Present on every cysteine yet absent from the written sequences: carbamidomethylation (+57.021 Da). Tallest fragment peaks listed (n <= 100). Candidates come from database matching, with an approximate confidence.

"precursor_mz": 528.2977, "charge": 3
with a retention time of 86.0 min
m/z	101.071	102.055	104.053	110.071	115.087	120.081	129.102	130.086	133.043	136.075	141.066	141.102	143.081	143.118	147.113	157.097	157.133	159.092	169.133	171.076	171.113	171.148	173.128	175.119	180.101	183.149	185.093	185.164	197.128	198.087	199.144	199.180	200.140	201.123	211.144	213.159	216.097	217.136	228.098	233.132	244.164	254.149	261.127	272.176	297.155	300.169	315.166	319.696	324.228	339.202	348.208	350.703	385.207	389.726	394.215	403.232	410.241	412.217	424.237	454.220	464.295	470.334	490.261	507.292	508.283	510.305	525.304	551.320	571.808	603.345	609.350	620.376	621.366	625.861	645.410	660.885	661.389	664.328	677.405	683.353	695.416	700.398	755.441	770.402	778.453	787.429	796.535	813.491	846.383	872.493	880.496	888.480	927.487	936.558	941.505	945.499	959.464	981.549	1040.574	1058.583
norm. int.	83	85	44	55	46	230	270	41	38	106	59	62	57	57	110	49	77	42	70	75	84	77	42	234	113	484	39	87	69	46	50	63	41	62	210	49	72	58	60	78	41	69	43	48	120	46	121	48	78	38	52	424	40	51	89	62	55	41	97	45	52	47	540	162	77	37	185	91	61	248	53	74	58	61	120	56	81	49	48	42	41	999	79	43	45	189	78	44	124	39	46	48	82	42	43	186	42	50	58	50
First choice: QSVPILGTSPISIDR
Confidence in the match: 0.50
Not ruled out: QSVPILGTSPLSIDR (0.50)
The I/L forms fit the peaks equally well.
Peaks accounted for, assuming the first: 175.119: y1, 403.232: y3, 490.261: y4, 603.345: y5, 700.398: y6, 350.703: y6++, 787.429: y7, 394.215: y7++, 888.480: y8, 945.499: y9, 1058.583: y10, 216.097: b2, 315.166: b3, 412.217: b4, 525.304: b5, 770.402: y7-NH3, 927.487: y9-H2O, 1040.574: y10-H2O, 625.861: y12-H2O++, 198.087: b2-H2O, 297.155: b3-H2O, 507.292: b5-H2O, 620.376: b6-H2O, 101.071: a1, 143.118: LG-CO internal, 157.097: SP-CO internal, 169.133: VP-CO internal, 171.113: LG internal, 173.128: IS-CO internal, 183.149: PI-CO internal, 185.093: SP internal, 197.128: VP internal, 201.123: IS internal, 211.144: PI internal, 324.228: PIL internal, 385.207: SPIS internal

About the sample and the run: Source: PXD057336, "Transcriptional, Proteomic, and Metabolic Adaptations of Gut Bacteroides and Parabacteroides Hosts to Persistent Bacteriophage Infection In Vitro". Proteolysis: trypsin. Run on Orbitrap Exploris 480, fragmented with HCD.